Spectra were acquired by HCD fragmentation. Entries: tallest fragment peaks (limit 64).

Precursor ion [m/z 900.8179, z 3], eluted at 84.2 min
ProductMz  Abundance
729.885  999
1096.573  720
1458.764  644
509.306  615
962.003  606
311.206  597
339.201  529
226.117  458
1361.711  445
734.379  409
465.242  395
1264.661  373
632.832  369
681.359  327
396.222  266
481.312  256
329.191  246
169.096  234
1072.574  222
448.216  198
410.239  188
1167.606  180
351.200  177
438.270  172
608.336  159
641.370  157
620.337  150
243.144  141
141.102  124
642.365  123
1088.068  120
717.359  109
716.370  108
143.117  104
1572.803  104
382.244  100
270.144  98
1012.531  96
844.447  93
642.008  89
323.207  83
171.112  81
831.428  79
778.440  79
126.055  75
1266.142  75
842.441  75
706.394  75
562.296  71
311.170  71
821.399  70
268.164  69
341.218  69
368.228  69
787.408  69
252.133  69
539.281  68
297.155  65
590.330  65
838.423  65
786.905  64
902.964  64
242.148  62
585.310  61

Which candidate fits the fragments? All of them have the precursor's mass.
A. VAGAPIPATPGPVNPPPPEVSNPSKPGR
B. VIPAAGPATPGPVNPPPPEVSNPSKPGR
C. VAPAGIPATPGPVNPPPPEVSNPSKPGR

C, that is, VAPAGIPATPGPVNPPPPEVSNPSKPGR. The matched b and y ions number 19 for A, 17 for B and 21 for C.

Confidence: confident, 99%
Fragment annotation: int AP-CO 141.102, a2 143.117, int AP 169.096, b2 171.112, int PAG 226.117, int AGI 242.148, int PGP 252.133, b3 268.164, int PAT 270.144, int APAG 297.155, int PVN 311.170, a4 311.206, y3 329.191, b4 339.201, int PGPV 351.200, a5 368.228, b5 396.222, int PSKP 410.239, int PGPVN 465.242, a6 481.312, b6 509.306, int PGPVNP 562.296, y12++ 632.832, y6 641.370, y13++ 681.359, y14++ 729.885, b9 778.440, y15++ 786.905, y15++ isotope 787.408, y8 842.441, y19++ 962.003, y20++ 1012.531, y22-NH3++ 1088.068, y22++ 1096.573, y11 1167.606, y12 1264.661, y13 1361.711, y14 1458.764, y15 1572.803